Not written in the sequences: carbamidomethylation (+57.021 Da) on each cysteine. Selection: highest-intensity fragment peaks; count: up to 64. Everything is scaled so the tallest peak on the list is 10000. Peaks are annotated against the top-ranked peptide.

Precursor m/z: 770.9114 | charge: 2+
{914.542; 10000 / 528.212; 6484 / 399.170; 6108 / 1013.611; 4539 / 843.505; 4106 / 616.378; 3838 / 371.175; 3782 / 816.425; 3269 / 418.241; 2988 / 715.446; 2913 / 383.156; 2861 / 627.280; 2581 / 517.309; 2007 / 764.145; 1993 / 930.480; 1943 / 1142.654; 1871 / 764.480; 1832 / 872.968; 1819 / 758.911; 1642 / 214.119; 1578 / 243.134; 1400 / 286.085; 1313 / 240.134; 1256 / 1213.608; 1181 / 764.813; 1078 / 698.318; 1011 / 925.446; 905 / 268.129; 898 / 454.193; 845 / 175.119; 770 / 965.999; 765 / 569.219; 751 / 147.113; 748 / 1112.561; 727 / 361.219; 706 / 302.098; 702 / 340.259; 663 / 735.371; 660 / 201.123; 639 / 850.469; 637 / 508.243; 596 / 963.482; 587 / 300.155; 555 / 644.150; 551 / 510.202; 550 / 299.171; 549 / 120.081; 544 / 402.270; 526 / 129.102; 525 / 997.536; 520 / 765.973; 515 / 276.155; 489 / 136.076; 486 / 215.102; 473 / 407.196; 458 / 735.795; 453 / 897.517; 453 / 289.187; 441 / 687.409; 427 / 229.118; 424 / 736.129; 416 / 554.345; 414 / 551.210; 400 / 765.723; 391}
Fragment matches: y(1)+ +R at 175.12, y(3)+ +SV at 361.22, y(4)+ +G at 418.24, y(5)+ +V at 517.31, y(6)+ +V at 616.38, y(7)+ +V at 715.45, y(8)+ +Q at 843.51, y(9)+ +A at 914.54, y(10)+ +V at 1013.61, y(11)+ +E at 1142.65, b(3)+ +MN[Ammonia-loss]G at 286.09, b(4)+ +L at 399.17, b(5)+ +E at 528.21, b(6)+ +V at 627.28, b(7)+ +A at 698.32, b(9)+ +QV at 925.45, y(9)-NH3+ at 897.52, b(5)-H2O+ at 510.20, a(4)+ at 371.18, internal EV-CO at 201.12, internal EV at 229.12, internal LE at 243.13, internal N[Ammonia-loss]GL at 268.13, internal VAQ at 299.17, internal GLE at 300.16
Ranked matches:
#1 MN[Ammonia-loss]GLEVAQVVVGSVR: 70%
#2 something else: 30%
Observed mass: 1539.808 Da

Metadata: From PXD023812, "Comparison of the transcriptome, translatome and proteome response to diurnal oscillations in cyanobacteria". Source organism: Synechocystis sp. PCC 6803 substr. GT-I. Experimental condition: strain: PCC 6803 substrain GT-I; material: cells; medium: BG-11; setting: turbidostat photobioreactor, artificial day-night light regime, 7% CO2. Peptides were produced with trypsin as the protease. Fragmentation was carried out by HCD, with Q Exactive HF as the instrument.